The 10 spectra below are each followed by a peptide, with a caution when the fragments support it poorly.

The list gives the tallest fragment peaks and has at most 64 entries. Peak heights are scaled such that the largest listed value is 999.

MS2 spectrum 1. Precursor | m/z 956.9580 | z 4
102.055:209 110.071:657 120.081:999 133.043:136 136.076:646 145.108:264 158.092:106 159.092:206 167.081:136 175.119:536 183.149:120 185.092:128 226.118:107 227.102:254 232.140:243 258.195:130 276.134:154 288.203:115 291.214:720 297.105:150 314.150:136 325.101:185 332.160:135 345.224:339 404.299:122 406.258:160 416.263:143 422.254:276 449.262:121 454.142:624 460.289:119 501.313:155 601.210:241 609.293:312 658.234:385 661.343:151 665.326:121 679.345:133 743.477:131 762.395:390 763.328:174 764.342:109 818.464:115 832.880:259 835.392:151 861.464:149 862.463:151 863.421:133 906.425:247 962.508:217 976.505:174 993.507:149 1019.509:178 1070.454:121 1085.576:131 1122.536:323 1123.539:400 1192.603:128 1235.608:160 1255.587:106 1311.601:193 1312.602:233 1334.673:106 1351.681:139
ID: [+144.1021]-FRC[+57.0215]PEALFQ[+0.9840]PSFLGMESC[+57.0215]GIHETTFNSIMK[+144.1021] at M+1
Probability: 25%
Alternative assignments: [+144.1021]-FRC[+57.0215]PEALFQPSFLGMESC[+57.0215]GIHETTFNSIMK[+144.1021] at M+2 (prob. 20%); something else (prob. 55%)
The 1 Da shift has two readings: isotope or deamidation.
Measured neutral mass: 3823.803 Da (M+1 peak)
Assignments under the best match:
102.055 209 immonium E
110.071 657 immonium H
120.081 999 immonium F
133.043 136 immonium C(cam)
136.076 646 none
145.108 264 intact tag
158.092 106 none
159.092 206 none
167.081 136 none
175.119 536 none
183.149 120 none
185.092 128 none
226.118 107 none
227.102 254 none
232.140 243 none
258.195 130 none
276.134 154 none
288.203 115 none
291.214 720 y1
297.105 150 none
314.150 136 int. PSF-H2O
325.101 185 none
332.160 135 int. PSF
345.224 339 none
404.299 122 none
406.258 160 none
416.263 143 none
422.254 276 y2
449.262 121 none
454.142 624 none
460.289 119 none
501.313 155 none
601.210 241 none
609.293 312 none
658.234 385 none
661.343 151 none
665.326 121 none
679.345 133 none
743.477 131 none
762.395 390 none
763.328 174 none
764.342 109 none
818.464 115 none
832.880 259 none
835.392 151 none
861.464 149 none
862.463 151 none
863.421 133 none
906.425 247 none
962.508 217 none
976.505 174 none
993.507 149 none
1019.509 178 none
1070.454 121 none
1085.576 131 y8
1122.536 323 none
1123.539 400 none
1192.603 128 none
1235.608 160 none
1255.587 106 none
1311.601 193 none
1312.602 233 none
1334.673 106 y10-NH3
1351.681 139 y10

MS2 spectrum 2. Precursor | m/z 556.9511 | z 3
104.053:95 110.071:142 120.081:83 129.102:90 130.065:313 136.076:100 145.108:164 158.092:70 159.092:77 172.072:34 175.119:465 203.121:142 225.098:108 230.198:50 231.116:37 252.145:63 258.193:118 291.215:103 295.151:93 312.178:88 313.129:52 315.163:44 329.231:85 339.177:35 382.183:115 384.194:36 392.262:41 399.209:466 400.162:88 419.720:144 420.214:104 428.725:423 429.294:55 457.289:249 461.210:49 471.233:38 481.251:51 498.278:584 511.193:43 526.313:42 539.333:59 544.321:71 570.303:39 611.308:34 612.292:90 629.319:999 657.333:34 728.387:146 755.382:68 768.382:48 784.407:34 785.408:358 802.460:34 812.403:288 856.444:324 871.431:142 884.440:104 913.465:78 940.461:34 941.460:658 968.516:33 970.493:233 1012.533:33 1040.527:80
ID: [+144.1021]-LAQSN[-17.0265]GWGVMVSHR
Probability: 70%
Alternative assignments: something else (prob. 30%)
Measured neutral mass: 1667.831 Da
Assignments:
104.053 95 immonium M
110.071 142 immonium H
120.081 83 none
129.102 90 none
130.065 313 none
136.076 100 none
145.108 164 intact tag
158.092 70 y1-NH3
159.092 77 immonium W
172.072 34 none
175.119 465 y1
203.121 142 int. VM-CO
225.098 108 int. SH
230.198 50 a1
231.116 37 int. VM
252.145 63 none
258.193 118 b1
291.215 103 none
295.151 93 y2-NH3
312.178 88 y2
313.129 52 none
315.163 44 y5++
329.231 85 b2
339.177 35 none
382.183 115 y3-NH3
384.194 36 none
392.262 41 none
399.209 466 y3
400.162 88 none
419.720 144 none
420.214 104 none
428.725 423 none
429.294 55 a3
457.289 249 b3
461.210 49 none
471.233 38 none
481.251 51 y4-NH3
498.278 584 y4
511.193 43 none
526.313 42 b4-H2O
539.333 59 none
544.321 71 b4
570.303 39 none
611.308 34 y5-H2O
612.292 90 y5-NH3
629.319 999 y5
657.333 34 none
728.387 146 y6
755.382 68 none
768.382 48 y7-NH3
784.407 34 none
785.408 358 y7
802.460 34 none
812.403 288 none
856.444 324 a7
871.431 142 none
884.440 104 b7
913.465 78 a8
940.461 34 none
941.460 658 b8
968.516 33 none
970.493 233 none
1012.533 33 a9
1040.527 80 b9

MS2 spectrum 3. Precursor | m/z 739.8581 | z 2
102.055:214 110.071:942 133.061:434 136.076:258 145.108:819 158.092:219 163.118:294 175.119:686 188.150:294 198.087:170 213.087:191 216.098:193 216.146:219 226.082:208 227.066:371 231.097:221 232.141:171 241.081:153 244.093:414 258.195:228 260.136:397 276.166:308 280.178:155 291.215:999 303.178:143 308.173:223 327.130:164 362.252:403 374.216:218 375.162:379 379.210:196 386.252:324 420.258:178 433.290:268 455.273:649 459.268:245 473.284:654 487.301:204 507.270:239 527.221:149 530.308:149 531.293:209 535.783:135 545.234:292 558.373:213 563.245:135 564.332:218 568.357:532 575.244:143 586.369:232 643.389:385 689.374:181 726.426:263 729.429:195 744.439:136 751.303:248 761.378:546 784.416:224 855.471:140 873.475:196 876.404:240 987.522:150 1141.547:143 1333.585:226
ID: [+144.1021]-LQSIGTENTEEN
Probability: 99%
Chemical formula: C57[13C]3H99N16[15N]O26
Backbone bonds with an ion: 9 of 11
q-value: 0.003
Measured neutral mass: 1477.702 Da
Peptide ends: one end was not made by the enzyme
Assignments:
102.055 214 immonium E
110.071 942 none
133.061 434 y1
136.076 258 none
145.108 819 intact tag
158.092 219 none
163.118 294 none
175.119 686 none
188.150 294 none
198.087 170 none
213.087 191 none
216.098 193 none
216.146 219 none
226.082 208 none
227.066 371 none
231.097 221 none
232.141 171 none
241.081 153 none
244.093 414 y2-H2O
258.195 228 b1
260.136 397 none
276.166 308 none
280.178 155 none
291.215 999 none
303.178 143 none
308.173 223 none
327.130 164 none
362.252 403 none
374.216 218 none
375.162 379 none
379.210 196 none
386.252 324 b2
420.258 178 none
433.290 268 none
455.273 649 b3-H2O
459.268 245 none
473.284 654 b3
487.301 204 none
507.270 239 none
527.221 149 none
530.308 149 none
531.293 209 none
535.783 135 none
545.234 292 none
558.373 213 a4
563.245 135 none
564.332 218 none
568.357 532 b4-H2O
575.244 143 none
586.369 232 b4
643.389 385 b5
689.374 181 none
726.426 263 b6-H2O
729.429 195 none
744.439 136 b6
751.303 248 none
761.378 546 none
784.416 224 none
855.471 140 b7-H2O
873.475 196 b7
876.404 240 none
987.522 150 b8
1141.547 143 none
1333.585 226 none

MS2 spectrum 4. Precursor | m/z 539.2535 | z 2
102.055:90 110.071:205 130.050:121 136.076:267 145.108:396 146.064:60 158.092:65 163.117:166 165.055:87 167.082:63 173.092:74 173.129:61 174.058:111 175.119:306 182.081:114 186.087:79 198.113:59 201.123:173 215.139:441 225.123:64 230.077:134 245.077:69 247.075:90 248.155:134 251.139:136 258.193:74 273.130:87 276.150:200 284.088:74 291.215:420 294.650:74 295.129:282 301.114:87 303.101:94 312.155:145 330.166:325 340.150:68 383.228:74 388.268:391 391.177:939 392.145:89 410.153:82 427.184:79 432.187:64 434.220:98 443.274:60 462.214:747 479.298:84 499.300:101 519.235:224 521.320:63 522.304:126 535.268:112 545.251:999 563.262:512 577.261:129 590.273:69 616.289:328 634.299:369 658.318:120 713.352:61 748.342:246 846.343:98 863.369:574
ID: [+144.1021]-MDATANDVP
Probability: 99%
Chemical formula: C41[13C]3H72N11[15N]O17S
Backbone bonds with an ion: 7 of 8
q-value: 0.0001
Measured neutral mass: 1076.492 Da
Peptide ends: one end was not made by the enzyme
Assignments:
102.055 90 none
110.071 205 none
130.050 121 none
136.076 267 none
145.108 396 intact tag
146.064 60 none
158.092 65 int. AN-CO
163.117 166 none
165.055 87 none
167.082 63 none
173.092 74 int. AT
173.129 61 none
174.058 111 none
175.119 306 none
182.081 114 none
186.087 79 int. AN
198.113 59 none
201.123 173 none
215.139 441 y2
225.123 64 none
230.077 134 int. ND
245.077 69 none
247.075 90 none
248.155 134 a1
251.139 136 none
258.193 74 none
273.130 87 none
276.150 200 b1
284.088 74 none
291.215 420 none
294.650 74 none
295.129 282 none
301.114 87 int. AND
303.101 94 none
312.155 145 y3-H2O
330.166 325 y3
340.150 68 none
383.228 74 none
388.268 391 none
391.177 939 b2
392.145 89 none
410.153 82 none
427.184 79 y4-NH3
432.187 64 none
434.220 98 a3
443.274 60 none
462.214 747 b3
479.298 84 none
499.300 101 none
519.235 224 none
521.320 63 none
522.304 126 none
535.268 112 a4
545.251 999 b4-H2O
563.262 512 b4
577.261 129 none
590.273 69 none
616.289 328 y6
634.299 369 b5
658.318 120 none
713.352 61 none
748.342 246 b6
846.343 98 b7-NH3
863.369 574 b7

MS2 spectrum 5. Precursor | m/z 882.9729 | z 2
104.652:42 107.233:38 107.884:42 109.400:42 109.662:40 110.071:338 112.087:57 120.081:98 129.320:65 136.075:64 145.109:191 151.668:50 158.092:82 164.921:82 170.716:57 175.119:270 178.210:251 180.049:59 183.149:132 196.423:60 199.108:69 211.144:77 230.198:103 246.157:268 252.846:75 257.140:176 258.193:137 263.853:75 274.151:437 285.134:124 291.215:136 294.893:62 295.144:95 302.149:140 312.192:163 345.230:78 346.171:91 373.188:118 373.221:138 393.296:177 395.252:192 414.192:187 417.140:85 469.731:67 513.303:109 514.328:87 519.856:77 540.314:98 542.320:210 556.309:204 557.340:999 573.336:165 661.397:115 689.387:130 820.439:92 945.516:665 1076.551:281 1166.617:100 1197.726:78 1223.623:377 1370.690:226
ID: no peptide assigned
Measured neutral mass: 1763.931 Da

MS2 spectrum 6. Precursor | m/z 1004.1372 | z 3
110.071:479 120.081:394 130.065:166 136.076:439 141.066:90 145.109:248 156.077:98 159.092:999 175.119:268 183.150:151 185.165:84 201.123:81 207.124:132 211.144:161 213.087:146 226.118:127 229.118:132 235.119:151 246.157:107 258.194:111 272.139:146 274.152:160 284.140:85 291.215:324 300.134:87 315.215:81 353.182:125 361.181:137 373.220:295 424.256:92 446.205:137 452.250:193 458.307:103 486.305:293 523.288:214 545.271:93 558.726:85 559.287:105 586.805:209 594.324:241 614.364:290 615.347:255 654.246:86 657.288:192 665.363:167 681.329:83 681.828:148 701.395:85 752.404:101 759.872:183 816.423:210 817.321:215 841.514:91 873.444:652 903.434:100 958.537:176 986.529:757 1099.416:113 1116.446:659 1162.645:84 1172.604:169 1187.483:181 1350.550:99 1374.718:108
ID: [+144.1021]-EVIQSDGLWLVEFYAPW[+15.9949]C[+57.0215]GHC[+57.0215]QR
Probability: 40%
Alternative assignments: [+144.1021]-EVIQSDGLWLVEFYAP[+15.9949]WC[+57.0215]GHC[+57.0215]QR (prob. 35%); something else (prob. 25%)
The peaks do not settle the modification site.
Measured neutral mass: 3009.390 Da
Assignments under the best match:
110.071 479 immonium H
120.081 394 immonium F
130.065 166 none
136.076 439 immonium Y
141.066 90 none
145.109 248 intact tag
156.077 98 none
159.092 999 immonium W
175.119 268 y1
183.150 151 none
185.165 84 none
201.123 81 int. VE-CO
207.124 132 none
211.144 161 none
213.087 146 none
226.118 127 none
229.118 132 int. VE
235.119 151 none
246.157 107 a1
258.194 111 none
272.139 146 int. PW[+15.9949]-CO
274.152 160 b1
284.140 85 none
291.215 324 none
300.134 87 int. PW[+15.9949]
315.215 81 none
353.182 125 none
361.181 137 none
373.220 295 b2
424.256 92 none
446.205 137 none
452.250 193 none
458.307 103 a3
486.305 293 b3
523.288 214 none
545.271 93 none
558.726 85 y8++
559.287 105 none
586.805 209 none
594.324 241 none
614.364 290 b4
615.347 255 none
654.246 86 int. PW[+15.9949]C[+57.0215]GH
657.288 192 y5
665.363 167 none
681.329 83 none
681.828 148 none
701.395 85 b5
752.404 101 none
759.872 183 none
816.423 210 b6
817.321 215 y6
841.514 91 none
873.444 652 b7
903.434 100 none
958.537 176 a8
986.529 757 b8
1099.416 113 y8-NH3
1116.446 659 y8
1162.645 84 none
1172.604 169 b9
1187.483 181 y9
1350.550 99 y10
1374.718 108 none

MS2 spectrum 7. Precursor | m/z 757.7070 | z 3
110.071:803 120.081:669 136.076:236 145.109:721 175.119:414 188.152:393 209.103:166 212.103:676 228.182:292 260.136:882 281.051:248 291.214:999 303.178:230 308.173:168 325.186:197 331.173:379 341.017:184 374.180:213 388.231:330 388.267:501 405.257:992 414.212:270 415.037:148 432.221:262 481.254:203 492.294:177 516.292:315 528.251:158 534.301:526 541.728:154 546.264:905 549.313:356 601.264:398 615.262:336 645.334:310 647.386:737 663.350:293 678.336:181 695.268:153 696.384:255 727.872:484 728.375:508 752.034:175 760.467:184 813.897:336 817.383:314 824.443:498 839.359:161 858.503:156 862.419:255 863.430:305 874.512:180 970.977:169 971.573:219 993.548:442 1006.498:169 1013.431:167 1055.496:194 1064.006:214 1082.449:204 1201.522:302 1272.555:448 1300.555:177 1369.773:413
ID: [+144.1021]-DATNVGDEGGFAPNILENK[+144.1021] with a sodium ion in place of a proton (+21.982 Da) (unlocalised)
Probability: 90%
Measured neutral mass: 2270.099 Da
Assignments:
110.071 803 none
120.081 669 immonium F
136.076 236 none
145.109 721 intact tag
175.119 414 none
188.152 393 none
209.103 166 none
212.103 676 int. PN
228.182 292 none
260.136 882 b1
281.051 248 none
291.214 999 y1
303.178 230 a2
308.173 168 none
325.186 197 int. PNI
331.173 379 b2
341.017 184 none
374.180 213 none
388.231 330 y2-NH3
388.267 501 none
405.257 992 y2
414.212 270 b3-H2O
415.037 148 none
432.221 262 b3
481.254 203 none
492.294 177 none
516.292 315 y3-H2O
528.251 158 b4-H2O
534.301 526 y3
541.728 154 none
546.264 905 b4
549.313 356 none
601.264 398 none
615.262 336 none
645.334 310 b5
647.386 737 y4
663.350 293 none
678.336 181 none
695.268 153 none
696.384 255 none
727.872 484 y12++
728.375 508 y12++ iso1
752.034 175 prec-NH3+++
760.467 184 y5
813.897 336 y14++
817.383 314 b7
824.443 498 none
839.359 161 none
858.503 156 none
862.419 255 none
863.430 305 y15++
874.512 180 y6
970.977 169 y17++
971.573 219 y7
993.548 442 none
1006.498 169 y18++
1013.431 167 none
1055.496 194 none
1064.006 214 none
1082.449 204 b10
1201.522 302 none
1272.555 448 a12
1300.555 177 b12
1369.773 413 none

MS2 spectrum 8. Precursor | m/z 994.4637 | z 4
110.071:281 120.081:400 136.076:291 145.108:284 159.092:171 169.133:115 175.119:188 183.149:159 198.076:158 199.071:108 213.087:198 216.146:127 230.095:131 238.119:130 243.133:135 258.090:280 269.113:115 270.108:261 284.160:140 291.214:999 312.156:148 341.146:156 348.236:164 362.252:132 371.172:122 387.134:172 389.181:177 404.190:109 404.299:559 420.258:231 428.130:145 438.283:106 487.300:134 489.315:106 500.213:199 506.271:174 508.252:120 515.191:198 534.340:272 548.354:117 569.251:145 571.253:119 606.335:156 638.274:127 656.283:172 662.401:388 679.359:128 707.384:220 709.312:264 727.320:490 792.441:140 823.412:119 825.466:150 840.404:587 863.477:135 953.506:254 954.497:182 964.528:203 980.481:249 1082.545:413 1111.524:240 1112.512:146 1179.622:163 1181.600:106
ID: unidentified
Measured neutral mass: 3973.826 Da

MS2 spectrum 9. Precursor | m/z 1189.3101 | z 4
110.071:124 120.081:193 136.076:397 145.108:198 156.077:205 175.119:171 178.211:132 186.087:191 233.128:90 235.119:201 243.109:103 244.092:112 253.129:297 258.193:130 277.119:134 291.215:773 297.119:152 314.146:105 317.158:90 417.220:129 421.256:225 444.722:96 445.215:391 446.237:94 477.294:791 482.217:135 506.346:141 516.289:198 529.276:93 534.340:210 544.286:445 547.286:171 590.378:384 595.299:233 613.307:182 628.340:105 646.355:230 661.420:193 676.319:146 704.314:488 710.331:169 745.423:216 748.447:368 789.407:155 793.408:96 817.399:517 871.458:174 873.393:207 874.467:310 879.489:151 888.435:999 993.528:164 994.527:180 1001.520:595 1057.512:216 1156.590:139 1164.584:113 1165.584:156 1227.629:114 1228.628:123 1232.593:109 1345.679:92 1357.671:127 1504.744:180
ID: [+144.1021]-VSDTVVEPYNATLSIHQLVENTDETYC[+57.0215]IDNEALYDIC[+57.0215]FR at M+3
Probability: 35%
Alternative assignments: [+144.1021]-VSDTVVEPYNATLSIHQLVENTDETYC[+57.0215]IDN[+0.9840]EALYDIC[+57.0215]FR at M+2 (prob. 25%); [+144.1021]-VSDTVVEPYN[+0.9840]ATLSIHQLVENTDETYC[+57.0215]IDNEALYDIC[+57.0215]FR at M+2 (prob. 15%); [+144.1021]-VSDTVVEPYNATLSIHQLVEN[+0.9840]TDETYC[+57.0215]IDNEALYDIC[+57.0215]FR at M+2 (prob. 10%); something else (prob. 15%)
The 1 Da shift has two readings: isotope or deamidation.
Measured neutral mass: 4753.211 Da (M+3 peak)
Assignments under the best match:
110.071 124 immonium H
120.081 193 immonium F
136.076 397 immonium Y
145.108 198 intact tag
156.077 205 none
175.119 171 y1
178.211 132 none
186.087 191 none
233.128 90 none
235.119 201 none
243.109 103 none
244.092 112 none
253.129 297 none
258.193 130 none
277.119 134 none
291.215 773 none
297.119 152 none
314.146 105 none
317.158 90 none
417.220 129 none
421.256 225 none
444.722 96 none
445.215 391 none
446.237 94 b3
477.294 791 none
482.217 135 y3
506.346 141 none
516.289 198 none
529.276 93 b4-H2O
534.340 210 none
544.286 445 none
547.286 171 b4
590.378 384 none
595.299 233 y4
613.307 182 none
628.340 105 b5-H2O
646.355 230 b5
661.420 193 none
676.319 146 none
704.314 488 none
710.331 169 y5
745.423 216 b6
748.447 368 none
789.407 155 none
793.408 96 none
817.399 517 none
871.458 174 none
873.393 207 y6
874.467 310 b7
879.489 151 none
888.435 999 none
993.528 164 none
994.527 180 none
1001.520 595 none
1057.512 216 y8
1156.590 139 none
1164.584 113 none
1165.584 156 none
1227.629 114 b21++
1228.628 123 none
1232.593 109 none
1345.679 92 none
1357.671 127 none
1504.744 180 none

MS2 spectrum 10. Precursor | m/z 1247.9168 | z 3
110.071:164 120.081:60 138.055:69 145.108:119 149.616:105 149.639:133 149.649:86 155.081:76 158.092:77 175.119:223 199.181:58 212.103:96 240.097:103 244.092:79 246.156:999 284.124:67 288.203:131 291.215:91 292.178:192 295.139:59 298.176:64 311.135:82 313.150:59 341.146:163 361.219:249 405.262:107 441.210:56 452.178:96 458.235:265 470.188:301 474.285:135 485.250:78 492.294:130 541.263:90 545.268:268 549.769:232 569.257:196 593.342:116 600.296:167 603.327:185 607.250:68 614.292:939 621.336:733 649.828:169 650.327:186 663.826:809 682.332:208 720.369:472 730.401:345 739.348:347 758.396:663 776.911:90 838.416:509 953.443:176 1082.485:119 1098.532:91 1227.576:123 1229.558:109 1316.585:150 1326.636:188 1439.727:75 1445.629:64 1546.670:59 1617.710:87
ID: [+144.1021]-FLSEHPGGEEVLLEQAGADATESFEDVGHSPDAR at M+1
Probability: 95%
Alternative assignments: [+144.1021]-FLSEHPGGEEVLLEQ[+0.9840]AGADATESFEDVGHSPDAR (prob. 5%)
The 1 Da shift has two readings: isotope or deamidation.
Chemical formula: C158[13C]3H242N43[15N]O59
Backbone bonds with an ion: 25 of 33
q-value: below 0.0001
Measured neutral mass: 3740.729 Da (M+1 peak)
Assignments under the best match:
110.071 164 immonium H
120.081 60 immonium F
138.055 69 none
145.108 119 intact tag
149.616 105 none
149.639 133 none
149.649 86 none
155.081 76 int. PG
158.092 77 y1-NH3
175.119 223 y1
199.181 58 none
212.103 96 int. PGG
240.097 103 none
244.092 79 int. GGE
246.156 999 y2
284.124 67 int. PDA
288.203 131 none
291.215 91 none
292.178 192 b1
295.139 59 none
298.176 64 none
311.135 82 none
313.150 59 none
341.146 163 int. PGGE
361.219 249 none
405.262 107 b2
441.210 56 y4-NH3
452.178 96 none
458.235 265 y4
470.188 301 int. PGGEE
474.285 135 b3-H2O
485.250 78 b8++
492.294 130 b3
541.263 90 none
545.268 268 y5
549.769 232 b9++
569.257 196 int. PGGEEV
593.342 116 a4
600.296 167 none
603.327 185 b4-H2O
607.250 68 none
614.292 939 b10++
621.336 733 b4
649.828 169 none
650.327 186 none
663.826 809 b11++
682.332 208 y6
720.369 472 b12++
730.401 345 a5
739.348 347 y7
758.396 663 b5
776.911 90 b13++
838.416 509 y8
953.443 176 y9
1082.485 119 y10
1098.532 91 b9
1227.576 123 b10
1229.558 109 y11
1316.585 150 y12
1326.636 188 b11
1439.727 75 b12
1445.629 64 y13
1546.670 59 y14
1617.710 87 y15

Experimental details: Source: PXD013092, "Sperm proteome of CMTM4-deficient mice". The sample originates from Mus musculus. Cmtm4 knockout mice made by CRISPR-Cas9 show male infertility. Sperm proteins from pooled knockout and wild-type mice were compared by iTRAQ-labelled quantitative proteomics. Experimental condition: material: sperm; itraq mix: Cmtm4 knockout and wild type. Enzymatic digestion was performed using trypsin. Source instrument: Q Exactive.